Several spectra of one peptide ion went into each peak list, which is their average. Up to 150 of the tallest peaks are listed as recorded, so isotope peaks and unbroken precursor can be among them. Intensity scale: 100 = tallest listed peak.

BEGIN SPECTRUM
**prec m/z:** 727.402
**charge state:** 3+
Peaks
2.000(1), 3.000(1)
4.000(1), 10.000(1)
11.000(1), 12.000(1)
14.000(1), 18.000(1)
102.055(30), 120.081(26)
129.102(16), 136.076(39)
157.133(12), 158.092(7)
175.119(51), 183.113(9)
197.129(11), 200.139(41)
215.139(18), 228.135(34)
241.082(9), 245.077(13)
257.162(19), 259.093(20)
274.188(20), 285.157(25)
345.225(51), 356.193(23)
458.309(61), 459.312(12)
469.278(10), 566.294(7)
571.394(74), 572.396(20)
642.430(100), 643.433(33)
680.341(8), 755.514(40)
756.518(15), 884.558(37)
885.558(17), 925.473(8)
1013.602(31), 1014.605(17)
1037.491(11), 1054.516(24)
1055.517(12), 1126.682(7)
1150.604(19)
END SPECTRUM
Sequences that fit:
1. NLGAINNLDELEELAILAVR [confident]
Modifications: none | Calculated monoisotopic mass: 2179.1848 Da | Explained intensity: 86% | Protein match: Ribonucleoside-diphosphate reductase 1 subunit alpha (nrdA, P00452) | Position in protein: 468-487 | Protein's organism: Escherichia coli
Fragment matches: 102.055: imm(E), 158.092: y1-NH3, 175.119: y1, 200.139: a2, 228.135: b2, 241.082: int. EE-H2O, 245.077: int. DE, 257.162: a3, 259.093: int. EE, 274.188: y2, 285.157: b3, 345.225: y3, 356.193: b4, 458.309: y4, 459.312: y4 isotope, 469.278: b5, 566.294: b6-NH3, 571.394: y5, 572.396: y5 isotope, 642.430: y6, 643.433: y6 isotope, 680.341: b7-NH3, 755.514: y7, 756.518: y7 isotope, 884.558: y8, 885.558: y8 isotope, 925.473: b9, 1013.602: y9, 1014.605: y9 isotope, 1037.491: b10-NH3, 1054.516: b10, 1055.517: b10 isotope, 1126.682: y10

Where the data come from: The sample material stems from Escherichia coli. Dissociation method: HCD.